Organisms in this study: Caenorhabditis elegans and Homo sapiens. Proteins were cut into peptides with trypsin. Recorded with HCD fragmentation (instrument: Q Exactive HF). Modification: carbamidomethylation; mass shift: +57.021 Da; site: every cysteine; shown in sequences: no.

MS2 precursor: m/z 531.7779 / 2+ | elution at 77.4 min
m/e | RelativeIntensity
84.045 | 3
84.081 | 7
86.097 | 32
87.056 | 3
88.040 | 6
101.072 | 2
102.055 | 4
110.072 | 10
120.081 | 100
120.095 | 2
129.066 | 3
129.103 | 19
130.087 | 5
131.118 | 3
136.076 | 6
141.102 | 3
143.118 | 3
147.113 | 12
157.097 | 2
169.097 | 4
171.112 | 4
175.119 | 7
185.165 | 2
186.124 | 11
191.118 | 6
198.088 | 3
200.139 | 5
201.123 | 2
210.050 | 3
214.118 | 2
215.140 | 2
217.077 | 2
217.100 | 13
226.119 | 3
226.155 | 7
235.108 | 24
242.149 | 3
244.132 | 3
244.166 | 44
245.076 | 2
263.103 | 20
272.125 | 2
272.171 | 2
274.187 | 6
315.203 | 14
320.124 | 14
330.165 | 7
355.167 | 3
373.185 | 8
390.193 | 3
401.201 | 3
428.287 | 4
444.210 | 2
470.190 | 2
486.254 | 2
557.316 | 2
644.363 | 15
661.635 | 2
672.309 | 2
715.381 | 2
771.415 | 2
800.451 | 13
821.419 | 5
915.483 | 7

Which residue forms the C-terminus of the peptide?
K = lysine.

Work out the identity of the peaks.
147.11 y(1) +K, 244.17 y(2) +P, 315.20 y(3) +A, 428.29 y(4) +I, 644.36 y(6) +SE, 800.45 y(8) +GV, 915.48 y(9) +D, 263.10 b(2) +FD, 320.12 b(3) +G, 129.10 y(1)-H2O, 130.09 y(1)-NH3, 226.16 y(2)-H2O, 235.11 a(2), 141.10 int. AP-CO, 157.10 int. GV, 169.10 int. AP, 226.12 int. GVS-H2O, 244.13 int. GVS, 272.13 int. DGV, 330.17 int. SEI, 401.20 int. SEIA, 84.05 immonium E-H2O, 84.08 immonium K-NH3, 86.10 immonium L/I, 88.04 immonium D, 102.06 immonium E, 120.08 immonium F

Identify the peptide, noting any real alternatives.
FDGVSEIAPK, firm

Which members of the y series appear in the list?
y1, y2, y3, y4, y6, y8 and y9.